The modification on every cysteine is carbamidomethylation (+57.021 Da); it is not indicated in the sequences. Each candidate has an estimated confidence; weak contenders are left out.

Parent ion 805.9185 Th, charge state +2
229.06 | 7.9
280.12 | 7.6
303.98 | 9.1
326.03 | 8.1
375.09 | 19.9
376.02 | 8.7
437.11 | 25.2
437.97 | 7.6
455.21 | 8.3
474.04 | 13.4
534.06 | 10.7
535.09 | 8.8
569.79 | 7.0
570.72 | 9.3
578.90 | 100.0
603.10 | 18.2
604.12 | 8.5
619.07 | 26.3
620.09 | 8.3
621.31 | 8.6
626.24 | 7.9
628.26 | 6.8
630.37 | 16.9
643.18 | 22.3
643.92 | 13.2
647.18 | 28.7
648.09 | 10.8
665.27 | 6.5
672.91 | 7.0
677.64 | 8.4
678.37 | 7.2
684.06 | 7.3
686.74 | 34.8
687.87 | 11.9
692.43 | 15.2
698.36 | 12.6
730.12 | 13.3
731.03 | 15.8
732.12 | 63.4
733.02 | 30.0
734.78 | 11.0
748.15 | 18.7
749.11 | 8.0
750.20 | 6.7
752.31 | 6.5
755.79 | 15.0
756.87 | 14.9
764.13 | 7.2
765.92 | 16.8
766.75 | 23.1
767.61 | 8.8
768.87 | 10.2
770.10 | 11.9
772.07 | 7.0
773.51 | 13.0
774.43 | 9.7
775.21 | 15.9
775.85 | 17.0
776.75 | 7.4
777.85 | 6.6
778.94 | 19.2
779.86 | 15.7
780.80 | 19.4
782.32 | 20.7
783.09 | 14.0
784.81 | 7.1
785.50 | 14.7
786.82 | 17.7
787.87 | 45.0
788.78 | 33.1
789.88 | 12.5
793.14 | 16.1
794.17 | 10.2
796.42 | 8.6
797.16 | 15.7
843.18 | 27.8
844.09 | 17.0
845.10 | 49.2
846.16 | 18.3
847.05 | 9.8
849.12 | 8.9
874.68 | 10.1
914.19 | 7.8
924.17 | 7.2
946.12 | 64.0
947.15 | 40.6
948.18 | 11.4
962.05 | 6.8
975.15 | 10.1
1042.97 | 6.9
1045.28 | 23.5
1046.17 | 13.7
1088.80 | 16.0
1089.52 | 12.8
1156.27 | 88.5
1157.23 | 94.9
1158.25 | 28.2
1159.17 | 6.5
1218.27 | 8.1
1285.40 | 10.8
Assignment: EPVEPLTIEEVAER
ID confidence: firm, 98%
Chemical formula: C70H115N17O26
Intensity explained: 39%
Bond coverage: 9 of 13
Order taken from the database: E1-V3, P5-L6, E13-R14
Matched peaks:
303.98,y2
375.09,y3
474.04,y4
603.10,y5
732.12,y6
845.10,y7
946.12,y8
1156.27,y10
578.90,y10(2+)
1285.40,y11
643.18,y11(2+)
326.03,b3
665.27,b6
437.11,b4-18
534.06,b5-18
647.18,b6-18
748.15,b7-18
437.97,b4-18 isotope
604.12,y5 isotope
648.09,b6-18 isotope
733.02,y6 isotope
749.11,b7-18 isotope
846.16,y7 isotope
947.15,y8 isotope

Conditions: The digest was prepared with trypsin. The method of fragmentation was CID. MS2 resolution: low (0.5 m/z tolerance).